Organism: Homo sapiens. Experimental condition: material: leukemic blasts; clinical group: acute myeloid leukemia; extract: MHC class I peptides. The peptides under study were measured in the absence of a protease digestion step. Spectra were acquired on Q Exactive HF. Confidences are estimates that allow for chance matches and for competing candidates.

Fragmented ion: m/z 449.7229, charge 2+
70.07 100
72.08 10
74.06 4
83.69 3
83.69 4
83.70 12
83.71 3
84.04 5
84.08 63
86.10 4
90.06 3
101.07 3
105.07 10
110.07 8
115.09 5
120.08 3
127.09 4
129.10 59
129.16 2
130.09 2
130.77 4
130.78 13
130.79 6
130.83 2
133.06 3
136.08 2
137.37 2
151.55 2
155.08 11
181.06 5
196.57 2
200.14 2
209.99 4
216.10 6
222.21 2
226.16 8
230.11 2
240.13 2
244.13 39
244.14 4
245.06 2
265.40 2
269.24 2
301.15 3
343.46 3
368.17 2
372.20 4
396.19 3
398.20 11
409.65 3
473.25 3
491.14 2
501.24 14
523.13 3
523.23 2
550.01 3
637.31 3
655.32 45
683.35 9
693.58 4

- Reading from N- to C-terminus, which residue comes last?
  Alanine (A)

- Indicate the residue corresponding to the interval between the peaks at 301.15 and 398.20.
  A difference of 97.05 is observed; it matches proline (P), residue mass 97.05.

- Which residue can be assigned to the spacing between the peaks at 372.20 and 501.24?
  A difference of 129.04 is observed; it matches glutamate (E), residue mass 129.04.

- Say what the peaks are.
  90.06: y1 +A, 244.13: y3 +PG, 301.15: y4 +G, 398.20: y5 +P, 683.35: y7 +RE, 216.10: b2 +SQ, 372.20: b3 +R, 501.24: b4 +E, 655.32: b6 +PG, 637.31: b6-H2O, 368.17: b7-NH3++, 396.19: b8-H2O++, 473.25: a4, 127.09: internal PG-CO, 155.08: internal PG, 70.07: imm P, 84.04: imm E-H2O, 101.07: imm Q

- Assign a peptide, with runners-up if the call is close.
  SQREPGPGA (0.99)